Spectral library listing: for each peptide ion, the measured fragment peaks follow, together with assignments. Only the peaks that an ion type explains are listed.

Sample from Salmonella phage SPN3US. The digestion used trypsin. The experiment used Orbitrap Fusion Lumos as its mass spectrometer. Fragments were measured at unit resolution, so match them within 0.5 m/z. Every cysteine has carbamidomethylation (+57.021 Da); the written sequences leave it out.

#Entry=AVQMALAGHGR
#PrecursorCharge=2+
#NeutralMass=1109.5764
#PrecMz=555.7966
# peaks
• (681.4 100) = y(7)
• (812.5 84) = y(8)
• (299.2 76) = b(3)
• (426.3 65) = y(4)
• (497.4 62) = y(5)
• (143.2 62) = a(2)
• (610.4 58) = y(6)
• (940.7 49) = y(9)
• (171.1 39) = b(2)
• (175.1 27) = y(1)
• (249.4 26) = y(5)(2+)
• (501.3 26) = b(5)
• (470.9 23) = y(9)(2+)
• (232.2 23) = y(2)
• (110.2 19) = imm H
• (402.3 18) = a(4)
• (430.3 17) = b(4)
Reliability: 99%